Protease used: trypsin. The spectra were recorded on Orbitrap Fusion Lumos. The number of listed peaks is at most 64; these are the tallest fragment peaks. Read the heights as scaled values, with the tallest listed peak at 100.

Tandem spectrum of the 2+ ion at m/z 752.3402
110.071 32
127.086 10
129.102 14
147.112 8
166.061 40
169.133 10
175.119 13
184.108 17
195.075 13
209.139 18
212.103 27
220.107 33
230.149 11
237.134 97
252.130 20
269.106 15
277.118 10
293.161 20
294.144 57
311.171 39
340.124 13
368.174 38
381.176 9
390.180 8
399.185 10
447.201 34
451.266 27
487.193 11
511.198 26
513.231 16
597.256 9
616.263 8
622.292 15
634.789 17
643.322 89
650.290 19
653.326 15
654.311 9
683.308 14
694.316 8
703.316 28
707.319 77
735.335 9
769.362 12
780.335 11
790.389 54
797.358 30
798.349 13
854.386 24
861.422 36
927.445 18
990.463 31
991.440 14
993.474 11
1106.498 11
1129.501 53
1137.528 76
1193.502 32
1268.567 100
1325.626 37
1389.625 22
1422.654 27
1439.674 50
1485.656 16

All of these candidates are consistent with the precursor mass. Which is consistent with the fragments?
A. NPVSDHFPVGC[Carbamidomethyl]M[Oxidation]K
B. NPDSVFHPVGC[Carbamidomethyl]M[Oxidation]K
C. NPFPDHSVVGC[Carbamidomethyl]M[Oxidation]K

A

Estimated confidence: confident
Annotation:
y1	147.112
y2	294.144
y4	511.198
y6	707.319
y7	854.386
y8	991.440
y10	1193.502
y10++	597.256
y12	1389.625
b2	212.103
b3	311.171
b5	513.231
b6	650.290
b7	797.358
b7++	399.185
b9	993.474
y1-H2O	129.102
y2-CH4SO	230.149
y2-NH3	277.118
y4-CH4SO	447.201
y6-CH4SO	643.322
y7-CH4SO	790.389
y8-CH4SO	927.445
y10-CH4SO	1129.501
y12-CH4SO	1325.626
b2-NH3	195.075
b3-H2O	293.161
b4-NH3	381.176
b7-NH3	780.335
b7-H2O++	390.180
a2	184.108
a6	622.292
a7	769.362
internal SDH	340.124
internal SDHF	487.193
internal PVSDHF	683.308
imm(H)	110.071